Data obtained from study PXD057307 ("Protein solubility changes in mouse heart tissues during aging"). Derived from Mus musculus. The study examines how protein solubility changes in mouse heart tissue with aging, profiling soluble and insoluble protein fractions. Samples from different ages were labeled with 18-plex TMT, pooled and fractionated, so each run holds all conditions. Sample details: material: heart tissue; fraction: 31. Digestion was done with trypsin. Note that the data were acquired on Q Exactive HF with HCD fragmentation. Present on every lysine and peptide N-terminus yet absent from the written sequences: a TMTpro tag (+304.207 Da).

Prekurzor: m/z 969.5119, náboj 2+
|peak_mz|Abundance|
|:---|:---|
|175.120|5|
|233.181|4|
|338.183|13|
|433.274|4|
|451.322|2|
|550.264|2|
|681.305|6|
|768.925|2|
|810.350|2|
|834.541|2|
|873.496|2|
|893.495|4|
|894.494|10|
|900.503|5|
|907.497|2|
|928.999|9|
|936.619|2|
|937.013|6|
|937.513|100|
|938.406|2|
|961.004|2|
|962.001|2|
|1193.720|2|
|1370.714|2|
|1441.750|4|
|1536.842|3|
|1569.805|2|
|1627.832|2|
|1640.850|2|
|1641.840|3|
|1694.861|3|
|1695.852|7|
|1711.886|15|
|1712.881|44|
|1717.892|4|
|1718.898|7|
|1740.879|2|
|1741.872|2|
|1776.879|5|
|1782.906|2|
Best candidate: QAKQEM[Oxidation]MEYR (0.50); else QAKQEMM[Oxidation]EYR (0.40)
The doubt is over which residue is modified.
Protein: Desmin (Des, P31001); Residues: 315-324; Organism: Mus musculus; Precursor neutral mass: 1937.009 Da
Assigned peaks, assuming the first:
y1: 175.120
y2: 338.183
b1: 433.274
y5-CH4SO: 681.305
y6-CH4SO: 810.350
b3: 936.619
prec-CH4SO^2+: 937.513
y7-CH4SO: 938.406
prec-NH3^2+: 961.004
b5: 1193.720
y8-CH4SO: 1370.714
y9-CH4SO: 1441.750
b8-CH4SO: 1536.842